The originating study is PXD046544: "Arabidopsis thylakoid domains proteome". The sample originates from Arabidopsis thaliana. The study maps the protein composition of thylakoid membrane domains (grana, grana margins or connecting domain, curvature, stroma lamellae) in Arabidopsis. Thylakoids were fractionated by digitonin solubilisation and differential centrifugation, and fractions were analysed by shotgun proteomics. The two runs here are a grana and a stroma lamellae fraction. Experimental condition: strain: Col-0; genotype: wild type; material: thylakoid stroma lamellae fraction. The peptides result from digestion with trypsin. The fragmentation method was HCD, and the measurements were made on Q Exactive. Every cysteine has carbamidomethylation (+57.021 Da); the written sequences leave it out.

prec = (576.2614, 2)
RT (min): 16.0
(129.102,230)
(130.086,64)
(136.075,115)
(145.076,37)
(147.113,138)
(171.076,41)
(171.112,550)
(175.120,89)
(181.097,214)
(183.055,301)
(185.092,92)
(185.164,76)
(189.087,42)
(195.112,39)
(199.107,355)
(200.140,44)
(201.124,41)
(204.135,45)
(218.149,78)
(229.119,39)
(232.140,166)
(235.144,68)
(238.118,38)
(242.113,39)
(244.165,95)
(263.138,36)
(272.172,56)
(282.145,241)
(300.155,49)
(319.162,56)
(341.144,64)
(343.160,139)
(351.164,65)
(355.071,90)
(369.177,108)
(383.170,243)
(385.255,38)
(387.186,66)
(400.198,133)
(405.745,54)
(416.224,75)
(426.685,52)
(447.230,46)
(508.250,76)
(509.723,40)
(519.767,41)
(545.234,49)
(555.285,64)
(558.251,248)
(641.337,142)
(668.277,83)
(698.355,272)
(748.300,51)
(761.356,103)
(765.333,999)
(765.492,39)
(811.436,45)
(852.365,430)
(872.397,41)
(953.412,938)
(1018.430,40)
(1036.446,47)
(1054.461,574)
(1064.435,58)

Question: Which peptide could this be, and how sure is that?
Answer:
  PTTSPCFEGR: 0.99

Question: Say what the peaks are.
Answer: {"y6": 765.33, "y8": 953.41, "y9": 1054.46, "a2": 171.11, "y7": 852.37, "b2": 199.11, "y6++": 383.17, "b3-H2O": 282.15, "b2-H2O": 181.10, "y2": 232.14, "b4-H2O": 369.18, "internal SP": 185.09, "y1": 175.12, "y5": 668.28, "y4": 508.25, "b4": 387.19, "y7++": 426.69, "y6-NH3": 748.30, "b3": 300.16, "y9-H2O": 1036.45, "internal TS": 189.09, "internal TS-H2O": 171.08}

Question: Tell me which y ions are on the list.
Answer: y1, y2, y4, y5, y6, y7, y8 and y9.

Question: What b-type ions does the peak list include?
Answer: b2, b3 and b4.

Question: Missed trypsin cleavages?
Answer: The peptide contains none.

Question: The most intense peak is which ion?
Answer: m/z 765.333 is due to y6, that is, the last 6 residues (PCFEGR), charge 1+.